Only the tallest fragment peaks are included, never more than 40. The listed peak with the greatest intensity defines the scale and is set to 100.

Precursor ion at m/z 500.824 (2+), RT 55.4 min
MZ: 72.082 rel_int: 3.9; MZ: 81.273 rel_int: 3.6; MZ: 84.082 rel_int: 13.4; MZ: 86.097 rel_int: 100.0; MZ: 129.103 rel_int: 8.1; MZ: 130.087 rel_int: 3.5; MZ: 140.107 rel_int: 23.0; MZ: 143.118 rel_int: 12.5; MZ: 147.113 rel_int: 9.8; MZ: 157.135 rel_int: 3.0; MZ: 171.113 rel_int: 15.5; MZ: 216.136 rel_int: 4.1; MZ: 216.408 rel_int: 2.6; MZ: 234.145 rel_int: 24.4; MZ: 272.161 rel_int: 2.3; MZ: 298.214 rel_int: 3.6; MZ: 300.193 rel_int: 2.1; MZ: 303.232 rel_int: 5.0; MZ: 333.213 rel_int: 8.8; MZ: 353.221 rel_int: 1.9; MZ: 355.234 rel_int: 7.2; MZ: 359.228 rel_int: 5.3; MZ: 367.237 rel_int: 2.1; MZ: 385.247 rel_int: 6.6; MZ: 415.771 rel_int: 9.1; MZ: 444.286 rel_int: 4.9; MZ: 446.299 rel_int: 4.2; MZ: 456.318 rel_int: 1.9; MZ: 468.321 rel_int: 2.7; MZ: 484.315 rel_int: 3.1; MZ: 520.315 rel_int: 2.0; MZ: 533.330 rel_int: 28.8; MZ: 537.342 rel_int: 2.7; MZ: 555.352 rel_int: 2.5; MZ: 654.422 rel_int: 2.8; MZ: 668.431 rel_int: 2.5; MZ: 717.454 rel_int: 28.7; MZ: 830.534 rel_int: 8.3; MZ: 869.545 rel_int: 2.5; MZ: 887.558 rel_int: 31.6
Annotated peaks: {"72.08": "imm(V)", "84.08": "imm(K-NH3)", "86.10": "imm(L/I)", "129.10": "y1-H2O", "130.09": "y1-NH3", "143.12": "a2", "147.11": "y1", "171.11": "b2", "216.14": "y2-H2O", "234.15": "y2", "272.16": "internal K[Propionyl]S", "298.21": "internal LK[Propionyl]", "300.19": "internal SLV", "333.21": "y3", "355.23": "internal GLK[Propionyl]", "359.23": "y6^2", "367.24": "internal LK[Propionyl]S-H2O", "385.25": "internal LK[Propionyl]S", "415.77": "y7^2", "444.29": "y8^2", "446.30": "y4", "468.32": "b4", "484.32": "internal K[Propionyl]SLV", "533.33": "y5", "537.34": "b5-H2O", "555.35": "b5", "668.43": "b6", "717.45": "y6", "830.53": "y7", "869.55": "y8-H2O", "887.56": "y8"}
Assignment: LGLK[Propionyl]SLVSK
Reliability: 45%
Alternative assignments: LGIK[Propionyl]SLVSK (45%)
Leucine and isoleucine cannot be told apart here.
Measured neutral mass: 999.633 Da

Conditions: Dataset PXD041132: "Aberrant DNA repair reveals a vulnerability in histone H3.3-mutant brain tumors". Organism: Homo sapiens. Recorded for this sample: strain: U2OS; material: cells (histone gel bands from total extract). Peptides were produced with trypsin as the protease. The instrument in this experiment was Q Exactive HF; ions were fragmented by HCD.